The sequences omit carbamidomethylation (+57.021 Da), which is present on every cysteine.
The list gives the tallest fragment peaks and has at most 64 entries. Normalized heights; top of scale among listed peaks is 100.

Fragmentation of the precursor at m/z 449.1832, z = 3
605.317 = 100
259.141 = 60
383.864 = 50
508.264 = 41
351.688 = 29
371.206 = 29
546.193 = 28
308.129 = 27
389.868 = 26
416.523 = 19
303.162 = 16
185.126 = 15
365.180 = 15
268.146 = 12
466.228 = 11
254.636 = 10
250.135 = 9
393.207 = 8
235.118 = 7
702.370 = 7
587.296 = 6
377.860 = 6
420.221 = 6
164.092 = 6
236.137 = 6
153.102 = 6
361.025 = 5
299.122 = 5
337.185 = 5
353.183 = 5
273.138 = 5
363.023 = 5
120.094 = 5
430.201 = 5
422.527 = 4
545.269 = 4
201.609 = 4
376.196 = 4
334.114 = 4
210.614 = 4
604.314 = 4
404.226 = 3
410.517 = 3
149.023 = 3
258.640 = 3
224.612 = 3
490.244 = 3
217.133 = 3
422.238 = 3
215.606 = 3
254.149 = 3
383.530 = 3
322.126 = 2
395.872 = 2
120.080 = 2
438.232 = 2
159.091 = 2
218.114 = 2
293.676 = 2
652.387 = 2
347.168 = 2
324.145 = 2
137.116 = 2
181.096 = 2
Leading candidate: R[+10.0083]S[+79.9663]ET[+79.9663]PPHWR[+10.0083] - 99%
Modifications: a heavy SILAC label on R1, phosphorylation on S2, phosphorylation on T4 and a heavy SILAC label on R9 | Monoisotopic mass: 1344.5280 Da | Precursor error: -0.2 ppm | Matched intensity: 50% | Taxon: Homo sapiens
Peaks accounted for:
ion	m/z
y(4)	605.317
y(3)	508.264
y(5)++	351.688
y(2)	371.206
b(4)-H3PO4	546.193
p-H3PO4+++	416.523
y(4)++	303.162
y(1)	185.126
b(3)-H3PO4	365.180
y(3)++	254.636
y(6)-H3PO4++	393.207
int. PH	235.118
y(5)	702.370
b(2)-H3PO4	236.137
b(2)	334.114
b(5)-H3PO4++	322.126
immonium W	159.091
int. HW	324.145

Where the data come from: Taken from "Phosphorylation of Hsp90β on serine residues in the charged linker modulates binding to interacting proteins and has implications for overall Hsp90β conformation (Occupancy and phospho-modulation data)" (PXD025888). The analysed material came from Homo sapiens. Instrument for these spectra: Orbitrap Fusion.